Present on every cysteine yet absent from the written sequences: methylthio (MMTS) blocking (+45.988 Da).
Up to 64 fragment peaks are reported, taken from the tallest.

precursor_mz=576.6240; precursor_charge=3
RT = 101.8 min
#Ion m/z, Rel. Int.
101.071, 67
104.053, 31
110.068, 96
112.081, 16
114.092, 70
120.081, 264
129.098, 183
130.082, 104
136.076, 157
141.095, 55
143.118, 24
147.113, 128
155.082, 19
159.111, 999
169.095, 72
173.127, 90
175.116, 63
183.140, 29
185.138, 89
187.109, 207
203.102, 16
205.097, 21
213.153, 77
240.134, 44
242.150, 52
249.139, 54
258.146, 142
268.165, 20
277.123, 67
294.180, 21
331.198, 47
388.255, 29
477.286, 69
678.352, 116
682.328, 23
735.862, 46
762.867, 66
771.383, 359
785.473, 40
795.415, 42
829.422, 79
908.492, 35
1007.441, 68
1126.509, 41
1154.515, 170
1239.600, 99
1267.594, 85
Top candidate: SVADSIRDEYGFLQK
Assignment confidence: very likely
Other possibilities: none in contention
Elemental formula: C76H118N20O26
Theoretical neutral mass: 1726.8526 Da
Mass error: -1.4 ppm
Explained intensity: 59%
Measured neutral mass: 1726.850 Da
Order not shown by the fragments: S1-V2, S5-G11, L13-Q14
Fragment annotation:
a2	159.111
y13(2+)	771.383
Imm-F	120.081
b2	187.109
Imm-Y	136.076
b3	258.146
y1	147.113
y11(2+)	678.352
b2-18	169.095
Imm-Q	101.071
y13-17(2+)	762.867
internal-LQ	242.150
y12(2+)	735.862
b3-18	240.134
y3	388.255
internal-GF	205.097
y4(2+)	268.165

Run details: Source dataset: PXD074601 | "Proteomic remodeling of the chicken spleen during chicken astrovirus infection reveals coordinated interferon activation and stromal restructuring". Derived from Gallus gallus. Sample conditions: strain: specific-pathogen-free White Leghorn; material: spleen; time: 4 days post-infection. The proteins underwent trypsin digestion. Run on Q Exactive.